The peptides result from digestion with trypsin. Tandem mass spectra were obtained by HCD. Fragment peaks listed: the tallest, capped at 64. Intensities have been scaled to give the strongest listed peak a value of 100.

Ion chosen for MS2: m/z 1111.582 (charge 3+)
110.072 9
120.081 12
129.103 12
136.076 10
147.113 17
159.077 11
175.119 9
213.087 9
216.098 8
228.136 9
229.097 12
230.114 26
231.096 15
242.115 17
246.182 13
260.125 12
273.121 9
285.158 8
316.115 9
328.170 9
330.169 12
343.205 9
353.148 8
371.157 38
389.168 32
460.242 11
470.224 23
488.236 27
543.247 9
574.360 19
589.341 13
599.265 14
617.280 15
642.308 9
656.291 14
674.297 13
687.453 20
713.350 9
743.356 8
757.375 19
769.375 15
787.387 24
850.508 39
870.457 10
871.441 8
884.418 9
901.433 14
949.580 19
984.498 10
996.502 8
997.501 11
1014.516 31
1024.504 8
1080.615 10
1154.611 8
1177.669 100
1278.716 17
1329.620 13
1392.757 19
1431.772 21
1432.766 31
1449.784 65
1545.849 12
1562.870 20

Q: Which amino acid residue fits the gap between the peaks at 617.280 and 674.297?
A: They sit 57.017 apart, and that matches glycine (G) (residue mass 57.021).

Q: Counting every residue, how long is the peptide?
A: The peptide has 31 residues.

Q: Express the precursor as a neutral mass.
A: 3331.724 Da; that is (m/z − 1.00728) times 3.

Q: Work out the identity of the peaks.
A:
147.11,y1
246.18,y2
574.36,y5
850.51,y7
949.58,y8
1080.62,y9
1177.67,y10
589.34,y10²⁺
1278.72,y11
1392.76,y12
1449.78,y13
1562.87,y14
159.08,b2
260.13,b3
389.17,b4
488.24,b5
617.28,b6
674.30,b7
787.39,b8
901.43,b9
1014.52,b10
1329.62,b13
129.10,y1-H2O
1431.77,y13-H2O
1432.77,y13-NH3
1545.85,y14-NH3
242.12,b3-H2O
371.16,b4-H2O
470.22,b5-H2O
599.27,b6-H2O
656.29,b7-H2O
769.38,b8-H2O
996.50,b10-H2O
460.24,a5
213.09,int(TE-H2O)
216.10,int(NT)
228.14,int(LN)
230.11,int(TQ)
231.10,int(TE)
273.12,int(GNT)
285.16,int(GLN)
316.12,int(AED)
328.17,int(PMV)
330.17,int(TEV)
136.08,imm. Y

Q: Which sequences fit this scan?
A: SATEVEGLNIAEDVTQLIGNTPMVYLNTIVK
Match probability: 99%
Runners-up: n/a